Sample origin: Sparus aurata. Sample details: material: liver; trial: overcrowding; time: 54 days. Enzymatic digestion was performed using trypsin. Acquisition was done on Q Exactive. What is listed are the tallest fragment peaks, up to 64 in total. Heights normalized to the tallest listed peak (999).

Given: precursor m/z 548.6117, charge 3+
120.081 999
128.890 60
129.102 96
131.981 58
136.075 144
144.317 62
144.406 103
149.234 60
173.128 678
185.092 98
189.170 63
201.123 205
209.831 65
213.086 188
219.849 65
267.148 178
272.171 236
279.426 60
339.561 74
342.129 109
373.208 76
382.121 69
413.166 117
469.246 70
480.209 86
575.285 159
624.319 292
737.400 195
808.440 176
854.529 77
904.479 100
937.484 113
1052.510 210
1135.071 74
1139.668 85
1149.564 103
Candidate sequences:
1. SLFFPDEAINTHPR, 0.99
Modifications: none; Molecular formula: C75H110N20O22; Monoisotopic mass: 1642.8104 Da; Precursor error: +1.8 ppm; Organism: Sparus aurata; Precursor neutral mass: 1642.813 Da; Order taken from the database: S1-L2, N10-H12, P13-R14
Peak assignments: 120.08 imm F; 173.13 a2; 624.32 y5; 272.17 y2; 1052.51 y9; 201.12 b2; 737.40 y6; 213.09 internal-PD; 808.44 y7; 575.29 y10++; 413.17 internal-PDEA; 937.48 y8; 342.13 internal-PDE; 1149.56 y10; 185.09 internal-PD-CO; 469.25 y8++